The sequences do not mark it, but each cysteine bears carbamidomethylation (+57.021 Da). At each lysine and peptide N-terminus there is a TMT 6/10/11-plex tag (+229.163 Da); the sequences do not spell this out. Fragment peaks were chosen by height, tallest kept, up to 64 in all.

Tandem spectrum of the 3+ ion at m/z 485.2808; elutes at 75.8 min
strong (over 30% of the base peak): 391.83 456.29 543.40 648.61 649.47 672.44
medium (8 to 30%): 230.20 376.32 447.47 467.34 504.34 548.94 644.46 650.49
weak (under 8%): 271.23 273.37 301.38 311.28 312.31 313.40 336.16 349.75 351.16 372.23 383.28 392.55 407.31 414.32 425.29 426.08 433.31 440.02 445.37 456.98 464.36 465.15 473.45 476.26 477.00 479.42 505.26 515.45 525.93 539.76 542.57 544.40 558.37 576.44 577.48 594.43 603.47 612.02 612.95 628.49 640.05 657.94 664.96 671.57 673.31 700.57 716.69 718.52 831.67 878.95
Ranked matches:
1. ALEEALEAK with a sodium ion in place of a proton (+21.982 Da); the site is not settled - 0.90
Neutral mass: 1452.821 Da
Ion assignments: b1 301.38, y1 376.32, b5++ 383.28, b2 414.32, y2 447.47, y6++ 456.29, b7++ 504.34, a3 515.45, b3 543.40, b3 13C 544.40, y3-H2O 558.37, y3 576.44, y8++ 577.48, y4-NH3 672.44, y4-NH3 13C 673.31

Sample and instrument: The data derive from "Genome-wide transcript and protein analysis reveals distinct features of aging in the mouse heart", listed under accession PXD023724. Species of origin: Mus musculus. Sample conditions: strain: Diversity Outbred; material: heart; mixed in run: 10 mice of ages 6, 12 and 18 months, both sexes. The proteins underwent trypsin digestion. Spectra were recorded on Orbitrap Fusion using CID fragmentation. MS2 resolution: low (0.5 m/z tolerance).